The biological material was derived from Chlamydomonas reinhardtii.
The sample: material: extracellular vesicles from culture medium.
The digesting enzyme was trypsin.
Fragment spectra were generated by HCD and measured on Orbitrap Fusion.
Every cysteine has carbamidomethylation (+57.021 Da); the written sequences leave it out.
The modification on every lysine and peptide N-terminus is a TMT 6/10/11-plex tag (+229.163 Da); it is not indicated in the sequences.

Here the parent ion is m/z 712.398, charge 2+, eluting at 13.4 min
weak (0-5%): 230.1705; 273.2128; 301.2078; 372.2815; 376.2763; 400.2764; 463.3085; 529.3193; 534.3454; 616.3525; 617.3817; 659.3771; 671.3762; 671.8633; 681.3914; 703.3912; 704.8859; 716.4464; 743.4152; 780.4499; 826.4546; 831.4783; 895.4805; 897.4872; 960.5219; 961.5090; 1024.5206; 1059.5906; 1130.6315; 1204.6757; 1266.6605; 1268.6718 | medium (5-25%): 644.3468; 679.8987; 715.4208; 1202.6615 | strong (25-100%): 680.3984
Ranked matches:
  AVEDVM[Oxidation]ASK - 0.99
Elemental formula: C55[13C]8H108N12[15N]2O20S | Calculated mass: 1422.7794 Da | Explained intensity: 81% | Cleavages seen: 8 of 8 | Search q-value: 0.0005 | Organism: Chlamydomonas reinhardtii | Residues the ladder does not order: none
Identified fragments: 376.28 -> y(1); 463.31 -> y(2); 534.35 -> y(3); 780.45 -> y(5); 895.48 -> y(6); 1024.52 -> y(7); 301.21 -> b(1); 400.28 -> b(2); 529.32 -> b(3); 644.35 -> b(4); 743.42 -> b(5); 617.38 -> y(4)-CH4SO; 716.45 -> y(5)-CH4SO; 831.48 -> y(6)-CH4SO; 960.52 -> y(7)-CH4SO; 1059.59 -> y(8)-CH4SO; 826.45 -> b(6)-CH4SO; 897.49 -> b(7)-CH4SO; 273.21 -> a(1); 372.28 -> a(2); 616.35 -> a(4); 715.42 -> a(5); 680.40 -> parent-CH4SO++; 703.39 -> parent-H2O++; 230.17 -> tag ion